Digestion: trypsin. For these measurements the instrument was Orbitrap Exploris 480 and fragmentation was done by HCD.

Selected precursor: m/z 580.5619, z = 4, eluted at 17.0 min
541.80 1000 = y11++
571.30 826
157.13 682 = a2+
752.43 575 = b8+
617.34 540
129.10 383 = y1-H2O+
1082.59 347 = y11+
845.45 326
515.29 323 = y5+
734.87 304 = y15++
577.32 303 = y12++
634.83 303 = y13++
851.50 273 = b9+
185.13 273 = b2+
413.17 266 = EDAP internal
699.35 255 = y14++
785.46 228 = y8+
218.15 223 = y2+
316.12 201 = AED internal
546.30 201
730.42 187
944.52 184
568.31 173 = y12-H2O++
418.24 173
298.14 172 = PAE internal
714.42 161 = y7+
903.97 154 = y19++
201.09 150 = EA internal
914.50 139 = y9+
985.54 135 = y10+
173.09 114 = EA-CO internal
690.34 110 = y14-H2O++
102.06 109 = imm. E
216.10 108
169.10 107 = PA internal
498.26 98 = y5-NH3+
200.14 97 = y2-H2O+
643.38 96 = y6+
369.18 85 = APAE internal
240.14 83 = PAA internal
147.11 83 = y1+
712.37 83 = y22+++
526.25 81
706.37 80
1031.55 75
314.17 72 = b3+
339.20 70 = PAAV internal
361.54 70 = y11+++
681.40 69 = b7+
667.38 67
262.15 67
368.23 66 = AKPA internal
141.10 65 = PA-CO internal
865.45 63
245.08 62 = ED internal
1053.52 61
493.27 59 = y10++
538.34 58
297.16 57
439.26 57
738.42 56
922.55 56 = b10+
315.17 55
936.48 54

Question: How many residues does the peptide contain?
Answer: 24 amino acid residues.

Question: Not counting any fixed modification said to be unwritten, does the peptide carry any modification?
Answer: No, there is none to report.

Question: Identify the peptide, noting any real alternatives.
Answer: ALEAKPAAVAEDAPAEAAKPAEAK
Posterior probability: 99%

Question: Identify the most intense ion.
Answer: For m/z 541.80, the assignment is y11++: the last 11 residues (PAEAAKPAEAK), charge 2+.